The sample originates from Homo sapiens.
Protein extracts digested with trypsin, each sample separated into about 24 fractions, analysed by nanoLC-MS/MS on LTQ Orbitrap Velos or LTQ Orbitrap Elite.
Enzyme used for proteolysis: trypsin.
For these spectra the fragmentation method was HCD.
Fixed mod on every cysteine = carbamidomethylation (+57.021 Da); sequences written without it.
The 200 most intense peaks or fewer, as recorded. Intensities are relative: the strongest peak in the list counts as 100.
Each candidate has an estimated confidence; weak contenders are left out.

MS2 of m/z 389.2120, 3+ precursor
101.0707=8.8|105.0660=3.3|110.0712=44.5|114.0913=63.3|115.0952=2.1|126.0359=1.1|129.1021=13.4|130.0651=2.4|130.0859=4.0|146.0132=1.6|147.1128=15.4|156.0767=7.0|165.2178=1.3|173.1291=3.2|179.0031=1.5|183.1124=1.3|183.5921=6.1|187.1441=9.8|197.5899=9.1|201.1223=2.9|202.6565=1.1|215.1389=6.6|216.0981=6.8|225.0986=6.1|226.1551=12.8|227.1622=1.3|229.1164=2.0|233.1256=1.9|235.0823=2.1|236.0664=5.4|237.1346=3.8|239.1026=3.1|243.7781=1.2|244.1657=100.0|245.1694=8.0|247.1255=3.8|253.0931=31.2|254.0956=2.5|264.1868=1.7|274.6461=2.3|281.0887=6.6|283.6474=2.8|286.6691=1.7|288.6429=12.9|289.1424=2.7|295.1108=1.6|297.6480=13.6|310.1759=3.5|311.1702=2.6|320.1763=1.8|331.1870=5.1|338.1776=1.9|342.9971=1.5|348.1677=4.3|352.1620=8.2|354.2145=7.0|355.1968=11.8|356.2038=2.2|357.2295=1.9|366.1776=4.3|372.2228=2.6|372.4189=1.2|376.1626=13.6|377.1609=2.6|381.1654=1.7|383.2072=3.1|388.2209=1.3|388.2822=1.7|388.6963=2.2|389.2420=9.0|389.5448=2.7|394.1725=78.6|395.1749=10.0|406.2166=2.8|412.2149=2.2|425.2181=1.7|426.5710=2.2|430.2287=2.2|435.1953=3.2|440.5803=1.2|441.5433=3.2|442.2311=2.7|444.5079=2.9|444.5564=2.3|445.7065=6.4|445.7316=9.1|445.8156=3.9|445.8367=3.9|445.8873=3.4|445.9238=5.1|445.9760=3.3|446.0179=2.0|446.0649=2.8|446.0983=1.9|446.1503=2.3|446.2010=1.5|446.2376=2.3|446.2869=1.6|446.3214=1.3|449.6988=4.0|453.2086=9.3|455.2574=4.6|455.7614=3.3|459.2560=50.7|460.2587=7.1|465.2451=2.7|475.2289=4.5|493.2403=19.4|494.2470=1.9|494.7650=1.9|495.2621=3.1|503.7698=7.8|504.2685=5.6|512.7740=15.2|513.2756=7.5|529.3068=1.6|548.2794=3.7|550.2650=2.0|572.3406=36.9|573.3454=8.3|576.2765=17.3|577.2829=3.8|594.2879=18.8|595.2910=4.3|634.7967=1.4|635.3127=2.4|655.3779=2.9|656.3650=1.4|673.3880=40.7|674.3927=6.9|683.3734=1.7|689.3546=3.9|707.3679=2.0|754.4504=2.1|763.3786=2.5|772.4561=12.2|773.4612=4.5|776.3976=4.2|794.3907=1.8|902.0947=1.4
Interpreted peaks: 101.07 is immonium Q | 110.07 is immonium H | 129.10 is y1-H2O | 130.09 is y1-NH3 | 147.11 is y1 | 173.13 is internal-VT-CO | 183.11 is internal-VT-H2O | 187.14 is internal-TL-CO | 201.12 is internal-VT | 215.14 is internal-TL | 216.10 is internal-SQ | 226.16 is y2-H2O | 237.13 is internal-HV | 244.17 is y2 | 245.17 is y2+i | 247.13 is b4²⁺ | 286.67 is y5²⁺ | 288.64 is b5-H2O²⁺ | 289.14 is b5-H2O²⁺+i | 297.65 is b5²⁺ | 354.21 is y3-H2O | 355.20 is y3-NH3 | 356.20 is y3-NH3+i | 372.22 is y3 | 377.16 is b3-NH3 | 383.21 is precursor-H2O³⁺ | 430.23 is internal-TLSQ | 442.23 is y4-NH3 | 455.26 is y8²⁺ | 455.76 is y8²⁺+i | 459.26 is y4 | 460.26 is y4+i | 503.77 is y9-NH3²⁺ | 504.27 is y9-NH3²⁺+i | 572.34 is y5 | 573.35 is y5+i | 594.29 is b5 | 595.29 is b5+i | 655.38 is y6-H2O | 656.37 is y6-NH3 | 673.39 is y6 | 674.39 is y6+i | 754.45 is y7-H2O | 772.46 is y7 | 773.46 is y7+i | 776.40 is b7-H2O
Candidate: [Carbamyl]-VNHVTLSQPK (confidence 0.90)
Molecular formula: C50H84N16O16; Calculated mass: 1164.6251 Da; Residues the ladder does not order: V1-N2